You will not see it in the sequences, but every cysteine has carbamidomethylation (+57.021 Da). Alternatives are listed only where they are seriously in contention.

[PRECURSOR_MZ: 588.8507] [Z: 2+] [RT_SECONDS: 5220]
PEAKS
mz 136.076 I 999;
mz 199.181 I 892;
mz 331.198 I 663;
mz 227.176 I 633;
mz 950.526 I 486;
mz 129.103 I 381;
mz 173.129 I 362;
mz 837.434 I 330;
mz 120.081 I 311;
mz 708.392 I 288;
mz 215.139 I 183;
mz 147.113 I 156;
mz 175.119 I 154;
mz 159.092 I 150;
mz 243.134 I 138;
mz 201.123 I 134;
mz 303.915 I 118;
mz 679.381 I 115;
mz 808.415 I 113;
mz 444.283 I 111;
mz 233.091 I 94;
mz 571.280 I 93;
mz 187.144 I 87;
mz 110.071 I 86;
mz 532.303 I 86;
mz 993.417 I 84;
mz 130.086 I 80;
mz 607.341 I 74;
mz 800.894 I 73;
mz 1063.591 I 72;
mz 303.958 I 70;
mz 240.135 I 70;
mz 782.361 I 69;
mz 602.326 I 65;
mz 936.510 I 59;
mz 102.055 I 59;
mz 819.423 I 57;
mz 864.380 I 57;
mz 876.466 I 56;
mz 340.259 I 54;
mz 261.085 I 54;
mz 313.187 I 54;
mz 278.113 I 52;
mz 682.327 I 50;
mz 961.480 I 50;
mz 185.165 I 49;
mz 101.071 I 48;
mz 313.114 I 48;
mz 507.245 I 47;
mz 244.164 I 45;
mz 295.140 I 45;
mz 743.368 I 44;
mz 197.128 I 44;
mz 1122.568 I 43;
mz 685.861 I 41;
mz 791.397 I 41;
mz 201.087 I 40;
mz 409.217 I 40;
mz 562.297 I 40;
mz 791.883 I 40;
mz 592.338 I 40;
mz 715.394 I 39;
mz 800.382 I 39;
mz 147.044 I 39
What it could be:
#1 LLLETYLPSK (99%)
Mods: none
Molecular formula: C56H93N11O16
Monoisotopic mass: 1175.6802 Da
Matched intensity: 64%
Source protein: Nucleolar protein 56 (Nop56, Q9D6Z1)
Location: 78-87
Residues whose order the peaks leave open: P8-S9
Matched peaks: imm(E) 102.055, y1-18 129.103, y1-17 130.086, imm(Y) 136.076, y1 147.113, a2 199.181, internal LE-28 215.139, b2 227.176, internal LE 243.134, y3-18 313.187, y3 331.198, b3 340.259, y4 444.283, internal LETY 507.245, y9^2+ 532.303, y5 607.341, y6 708.392, b6-18 715.394, y7-18 819.423, y7 837.434, y8 950.526, y9 1063.591

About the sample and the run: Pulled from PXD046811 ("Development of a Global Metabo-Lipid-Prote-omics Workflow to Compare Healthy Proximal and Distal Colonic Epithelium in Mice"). Sample from Mus musculus. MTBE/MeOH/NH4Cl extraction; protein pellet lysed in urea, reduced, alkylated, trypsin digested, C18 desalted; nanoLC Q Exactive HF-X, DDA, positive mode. Experimental condition: genotype: wild type; health: healthy. Proteins were cut into peptides with trypsin. Acquisition: HCD on Q Exactive HF-X.